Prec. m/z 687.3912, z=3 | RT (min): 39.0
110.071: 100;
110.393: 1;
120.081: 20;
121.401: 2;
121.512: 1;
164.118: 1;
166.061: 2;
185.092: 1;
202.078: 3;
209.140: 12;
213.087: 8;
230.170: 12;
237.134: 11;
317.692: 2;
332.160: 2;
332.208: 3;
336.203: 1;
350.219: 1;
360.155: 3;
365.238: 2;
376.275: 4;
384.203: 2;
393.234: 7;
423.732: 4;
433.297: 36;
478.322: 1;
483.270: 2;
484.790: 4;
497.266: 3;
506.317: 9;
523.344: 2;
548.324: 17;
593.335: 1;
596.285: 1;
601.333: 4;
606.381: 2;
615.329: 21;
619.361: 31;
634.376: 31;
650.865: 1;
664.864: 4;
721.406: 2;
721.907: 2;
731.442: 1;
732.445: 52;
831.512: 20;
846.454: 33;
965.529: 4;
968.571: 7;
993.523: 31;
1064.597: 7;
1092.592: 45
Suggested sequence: [TMT6plex]-YIQPDFVHVLADGK[TMT6plex], 99%
Mods: a TMT 6/10/11-plex tag on the N-terminus and a TMT 6/10/11-plex tag on K14; Elemental formula: C91[13C]8H152N20[15N]2O25; Theoretical neutral mass: 2059.1508 Da; Precursor mass error: +0.5 ppm; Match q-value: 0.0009; Protein match: Fe-S cluster assembly ATPase SufC (sufC, A0A411DRM2); Location: 211-224; Residues the ladder does not order: P4-D5
Peak annotations:
376.275  y1
433.297  y2
548.324  y3
619.361  y4
732.445  y5
831.512  y6
968.571  y7
484.790  y7(2+)
393.234  b1
506.317  b2
634.376  b3
846.454  b5
993.523  b6
1092.592  b7
615.329  b8(2+)
664.864  b9(2+)
721.406  b10(2+)
365.238  a1
478.322  a2
606.381  a3
965.529  a6
1064.597  a7
185.092  internal PD-CO
209.140  internal VH-CO
213.087  internal PD
237.134  internal VH
336.203  internal VHV
350.219  internal HVL
360.155  internal PDF
384.203  internal FVH
483.270  internal FVHV
596.285  internal PDFVH
110.071  imm(H)
120.081  imm(F)
230.170  intact tag
721.907  b10(2+) M+1

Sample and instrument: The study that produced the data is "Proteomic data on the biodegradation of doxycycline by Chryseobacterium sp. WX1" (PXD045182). The biological material was derived from Chryseobacterium sp. P567. Conditions of this sample: strain: WX1; material: cells; time: 24 h; medium: doxycycline degradation medium. The protease here was trypsin. Mass spectrometer: Orbitrap Exploris 480. Fragmentation method: HCD.